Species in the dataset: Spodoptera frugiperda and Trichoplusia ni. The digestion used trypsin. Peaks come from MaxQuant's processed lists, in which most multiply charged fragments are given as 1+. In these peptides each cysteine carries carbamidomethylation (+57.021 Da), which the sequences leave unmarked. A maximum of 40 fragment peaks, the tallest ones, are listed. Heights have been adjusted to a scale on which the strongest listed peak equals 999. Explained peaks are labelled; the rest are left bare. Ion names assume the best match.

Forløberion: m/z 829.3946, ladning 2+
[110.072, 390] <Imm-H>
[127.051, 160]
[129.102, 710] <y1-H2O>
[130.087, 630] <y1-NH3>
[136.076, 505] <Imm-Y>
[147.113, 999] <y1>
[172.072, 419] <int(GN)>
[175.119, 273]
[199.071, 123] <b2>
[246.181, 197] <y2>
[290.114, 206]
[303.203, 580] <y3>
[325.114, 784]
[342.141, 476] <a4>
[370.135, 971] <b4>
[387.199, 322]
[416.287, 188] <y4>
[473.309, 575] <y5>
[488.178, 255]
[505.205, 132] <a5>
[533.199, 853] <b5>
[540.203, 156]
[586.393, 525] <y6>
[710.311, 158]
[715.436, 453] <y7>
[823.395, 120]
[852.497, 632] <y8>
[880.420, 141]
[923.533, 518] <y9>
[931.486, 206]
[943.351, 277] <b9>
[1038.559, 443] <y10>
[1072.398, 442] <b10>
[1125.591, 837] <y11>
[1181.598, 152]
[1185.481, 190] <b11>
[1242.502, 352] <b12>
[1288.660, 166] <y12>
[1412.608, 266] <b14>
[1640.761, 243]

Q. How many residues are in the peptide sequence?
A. Its length is 16 residues.

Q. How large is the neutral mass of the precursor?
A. 1656.775 Da, found by subtracting 1.00728 from the m/z and multiplying the difference by 2.

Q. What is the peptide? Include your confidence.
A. [Gln->pyro-Glu]-QSGNYSDAHELGLGVK (99%)

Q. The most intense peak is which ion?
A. The peak at m/z 147.113 comes from y1, that is, the last residue (K), charge 1+.

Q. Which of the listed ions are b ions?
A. b2, b4, b5, b9, b10, b11, b12 and b14.

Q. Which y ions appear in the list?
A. y1, y2, y3, y4, y5, y6, y7, y8, y9, y10, y11 and y12.

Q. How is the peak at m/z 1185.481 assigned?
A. The peak at m/z 1185.481 comes from b11, that is, the first 11 residues (QSGNYSDAHEL), charge 1+.